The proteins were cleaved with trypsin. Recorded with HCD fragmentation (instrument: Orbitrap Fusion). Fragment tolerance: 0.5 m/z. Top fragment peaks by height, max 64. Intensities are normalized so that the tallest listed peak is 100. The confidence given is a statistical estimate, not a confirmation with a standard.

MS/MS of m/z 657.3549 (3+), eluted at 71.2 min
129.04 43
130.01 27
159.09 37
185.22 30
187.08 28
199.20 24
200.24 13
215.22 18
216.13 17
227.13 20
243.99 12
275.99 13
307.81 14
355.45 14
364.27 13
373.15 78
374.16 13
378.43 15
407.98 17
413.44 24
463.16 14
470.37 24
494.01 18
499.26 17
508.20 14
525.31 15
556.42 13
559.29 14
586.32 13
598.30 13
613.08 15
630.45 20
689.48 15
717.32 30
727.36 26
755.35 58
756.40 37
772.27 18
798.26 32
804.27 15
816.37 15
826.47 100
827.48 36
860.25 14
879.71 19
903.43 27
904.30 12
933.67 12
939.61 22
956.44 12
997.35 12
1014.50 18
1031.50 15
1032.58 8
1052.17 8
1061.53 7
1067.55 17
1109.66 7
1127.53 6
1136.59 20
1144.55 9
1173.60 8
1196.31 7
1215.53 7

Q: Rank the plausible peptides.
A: RLAEWVAIQSVSAWPEK [secure, 99%]

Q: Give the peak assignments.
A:
129.04,a1 or y1-18
159.09,W immonium
187.08,y3^2+
275.99,y2
373.15,y3
374.16,y3 M+1
378.43,b6^2+
470.37,b8^2+ or b4
525.31,b9-18^2+
559.29,y4
630.45,y5
717.32,y6
755.35,b6
816.37,y7
826.47,b7
827.48,b7 M+1
903.43,y8
904.30,y8 M+1
939.61,b8
1031.50,y9
1032.58,y9 M+1
1067.55,b9
1127.53,y10-17
1136.59,b10-18
1144.55,y10
1215.53,y11

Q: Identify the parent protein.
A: Cytosolic non-specific dipeptidase (cndp2.L, Q6DJK5), residues 21 to 37 (shared; other genes: 1).

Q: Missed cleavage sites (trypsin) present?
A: After R1; 1 in total.

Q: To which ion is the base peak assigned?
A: That peak, m/z 826.47, is b7: the first 7 residues (RLAEWVA), charge 1+.

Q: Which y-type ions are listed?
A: y2, y3, y4, y5, y6, y7, y8, y9, y10 and y11.